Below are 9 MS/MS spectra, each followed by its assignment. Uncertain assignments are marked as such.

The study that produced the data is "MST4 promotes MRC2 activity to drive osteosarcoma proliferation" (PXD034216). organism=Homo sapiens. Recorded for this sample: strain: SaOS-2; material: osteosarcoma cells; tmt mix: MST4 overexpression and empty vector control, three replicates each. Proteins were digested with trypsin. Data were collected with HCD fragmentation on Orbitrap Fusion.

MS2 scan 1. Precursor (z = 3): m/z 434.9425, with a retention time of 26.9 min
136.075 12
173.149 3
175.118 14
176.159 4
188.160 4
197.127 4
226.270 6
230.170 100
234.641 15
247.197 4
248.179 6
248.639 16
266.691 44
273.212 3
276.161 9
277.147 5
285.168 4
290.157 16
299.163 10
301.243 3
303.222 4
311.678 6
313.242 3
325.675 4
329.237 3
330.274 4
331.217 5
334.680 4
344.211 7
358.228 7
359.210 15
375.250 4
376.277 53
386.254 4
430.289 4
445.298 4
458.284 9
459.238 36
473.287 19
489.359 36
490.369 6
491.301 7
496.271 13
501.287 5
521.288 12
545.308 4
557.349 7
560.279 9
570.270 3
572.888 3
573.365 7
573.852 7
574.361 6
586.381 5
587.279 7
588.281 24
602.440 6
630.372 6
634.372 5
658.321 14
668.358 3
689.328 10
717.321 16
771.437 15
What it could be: {"(tmt)-VEVVDK(tmt)R": 0.35}
Observed mass: 1301.806 Da
Fragment annotation:
230.170 → cleaved tag
266.691 → y2++
771.437 → b5
175.118 → y1
458.284 → b2
557.349 → b3
630.372 → y3-NH3
430.289 → a2
301.243 → a1
329.237 → b1

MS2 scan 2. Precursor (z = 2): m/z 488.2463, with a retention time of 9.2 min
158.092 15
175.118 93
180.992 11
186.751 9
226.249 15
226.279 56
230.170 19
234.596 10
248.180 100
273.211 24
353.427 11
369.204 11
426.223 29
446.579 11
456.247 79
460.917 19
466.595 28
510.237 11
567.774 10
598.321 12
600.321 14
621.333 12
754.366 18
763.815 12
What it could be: not identified
Observed mass: 974.478 Da

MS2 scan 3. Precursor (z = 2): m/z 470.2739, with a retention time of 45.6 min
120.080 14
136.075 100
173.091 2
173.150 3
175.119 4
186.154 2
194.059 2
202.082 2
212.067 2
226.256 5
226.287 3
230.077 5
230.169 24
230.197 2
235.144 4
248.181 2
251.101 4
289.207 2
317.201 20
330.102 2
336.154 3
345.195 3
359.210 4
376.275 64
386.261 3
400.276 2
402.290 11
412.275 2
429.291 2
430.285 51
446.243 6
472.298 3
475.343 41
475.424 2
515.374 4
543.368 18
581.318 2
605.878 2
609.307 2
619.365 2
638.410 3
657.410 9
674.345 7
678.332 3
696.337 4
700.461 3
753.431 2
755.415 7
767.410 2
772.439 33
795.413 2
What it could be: none found
Observed mass: 938.533 Da

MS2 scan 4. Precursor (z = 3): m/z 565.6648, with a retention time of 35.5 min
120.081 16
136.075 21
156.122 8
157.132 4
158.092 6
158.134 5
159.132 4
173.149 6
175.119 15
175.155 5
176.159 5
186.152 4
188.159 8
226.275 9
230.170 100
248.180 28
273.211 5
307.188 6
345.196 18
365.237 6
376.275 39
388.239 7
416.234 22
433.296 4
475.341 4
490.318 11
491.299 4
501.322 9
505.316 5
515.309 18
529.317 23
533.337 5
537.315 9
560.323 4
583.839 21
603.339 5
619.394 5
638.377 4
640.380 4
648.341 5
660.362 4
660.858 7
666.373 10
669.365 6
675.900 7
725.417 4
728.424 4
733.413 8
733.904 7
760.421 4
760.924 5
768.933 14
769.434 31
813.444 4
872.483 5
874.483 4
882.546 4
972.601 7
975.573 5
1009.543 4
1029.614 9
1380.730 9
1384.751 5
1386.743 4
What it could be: no confident match
Observed mass: 1693.973 Da

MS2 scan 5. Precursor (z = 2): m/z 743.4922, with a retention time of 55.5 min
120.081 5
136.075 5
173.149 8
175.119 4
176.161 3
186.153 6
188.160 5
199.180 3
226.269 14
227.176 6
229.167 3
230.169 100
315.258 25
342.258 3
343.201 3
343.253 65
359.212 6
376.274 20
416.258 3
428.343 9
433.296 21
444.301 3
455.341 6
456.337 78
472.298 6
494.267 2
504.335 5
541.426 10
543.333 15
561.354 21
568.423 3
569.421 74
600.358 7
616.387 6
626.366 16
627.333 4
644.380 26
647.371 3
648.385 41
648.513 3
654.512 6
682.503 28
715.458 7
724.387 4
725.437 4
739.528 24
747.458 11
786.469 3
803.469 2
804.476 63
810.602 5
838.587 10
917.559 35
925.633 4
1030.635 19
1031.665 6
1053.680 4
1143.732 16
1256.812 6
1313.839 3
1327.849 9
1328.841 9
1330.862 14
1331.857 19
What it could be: no confident match
Observed mass: 1484.970 Da

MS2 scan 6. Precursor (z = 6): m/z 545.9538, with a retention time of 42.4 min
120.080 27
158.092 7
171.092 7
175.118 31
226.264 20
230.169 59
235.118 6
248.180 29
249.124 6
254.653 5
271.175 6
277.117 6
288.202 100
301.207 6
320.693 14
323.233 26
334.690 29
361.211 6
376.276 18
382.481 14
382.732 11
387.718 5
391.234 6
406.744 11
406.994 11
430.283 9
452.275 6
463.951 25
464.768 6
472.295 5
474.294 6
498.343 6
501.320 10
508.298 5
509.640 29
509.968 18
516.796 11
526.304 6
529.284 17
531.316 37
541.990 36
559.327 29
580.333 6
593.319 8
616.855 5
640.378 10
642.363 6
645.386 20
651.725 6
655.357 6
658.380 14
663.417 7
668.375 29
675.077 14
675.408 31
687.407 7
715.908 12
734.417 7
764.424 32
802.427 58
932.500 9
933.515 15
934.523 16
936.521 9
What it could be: {"(tmt)-MIGHIFEMNDDDPHK(tmt)EEEIRK(tmt)": 0.99}
Modifications: a TMT 6/10/11-plex tag on the N-terminus, a TMT 6/10/11-plex tag on K15 and a TMT 6/10/11-plex tag on K21; Intensity explained: 37%; Bond coverage: 15 of 20; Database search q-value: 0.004; From protein: NGFI-A-binding protein 1 (NAB1, Q13506); Observed mass: 3269.679 Da
Fragment annotation:
230.169 → cleaved tag
531.316 → b3
541.990 → y9+++
509.640 → y8+++
334.690 → b4++
668.375 → b4
120.080 → Imm-F
323.233 → y3++
463.951 → y7+++
376.276 → y1
529.284 → b7++
516.796 → y6++
640.378 → a4
391.234 → b5++
452.275 → y5++
361.211 → b1
474.294 → b2
464.768 → b6++
580.333 → y10+++

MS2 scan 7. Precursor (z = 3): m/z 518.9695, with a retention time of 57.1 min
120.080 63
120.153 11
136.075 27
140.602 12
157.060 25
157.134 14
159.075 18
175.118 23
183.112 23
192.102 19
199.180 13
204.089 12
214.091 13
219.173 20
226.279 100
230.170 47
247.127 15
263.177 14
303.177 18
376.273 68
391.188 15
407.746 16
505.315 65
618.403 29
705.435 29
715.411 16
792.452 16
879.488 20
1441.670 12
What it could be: not identified
Observed mass: 1553.887 Da

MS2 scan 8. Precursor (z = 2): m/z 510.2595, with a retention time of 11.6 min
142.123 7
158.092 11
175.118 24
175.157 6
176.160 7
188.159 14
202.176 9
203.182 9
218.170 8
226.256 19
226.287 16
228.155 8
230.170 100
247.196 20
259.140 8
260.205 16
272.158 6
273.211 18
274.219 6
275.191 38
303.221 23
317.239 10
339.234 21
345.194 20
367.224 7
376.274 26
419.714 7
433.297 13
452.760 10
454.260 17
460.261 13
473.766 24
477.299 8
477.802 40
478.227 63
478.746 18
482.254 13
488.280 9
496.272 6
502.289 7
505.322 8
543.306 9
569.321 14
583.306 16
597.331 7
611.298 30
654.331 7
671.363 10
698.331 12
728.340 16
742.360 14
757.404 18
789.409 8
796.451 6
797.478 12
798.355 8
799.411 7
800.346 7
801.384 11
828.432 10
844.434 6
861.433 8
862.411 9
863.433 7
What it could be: no confident match
Observed mass: 1018.504 Da

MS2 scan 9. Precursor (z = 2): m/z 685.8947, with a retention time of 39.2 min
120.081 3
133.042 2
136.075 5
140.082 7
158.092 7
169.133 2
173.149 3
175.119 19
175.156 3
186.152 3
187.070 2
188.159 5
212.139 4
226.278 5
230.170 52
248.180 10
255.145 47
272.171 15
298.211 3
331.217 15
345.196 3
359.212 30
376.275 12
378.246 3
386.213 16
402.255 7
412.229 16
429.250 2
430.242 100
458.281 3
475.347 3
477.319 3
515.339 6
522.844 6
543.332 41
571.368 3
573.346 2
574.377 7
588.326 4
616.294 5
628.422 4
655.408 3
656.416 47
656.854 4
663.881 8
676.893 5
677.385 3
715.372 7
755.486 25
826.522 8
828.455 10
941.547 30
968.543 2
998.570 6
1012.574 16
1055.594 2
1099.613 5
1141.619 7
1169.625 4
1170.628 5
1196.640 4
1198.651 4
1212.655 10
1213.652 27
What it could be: none found
Observed mass: 1369.775 Da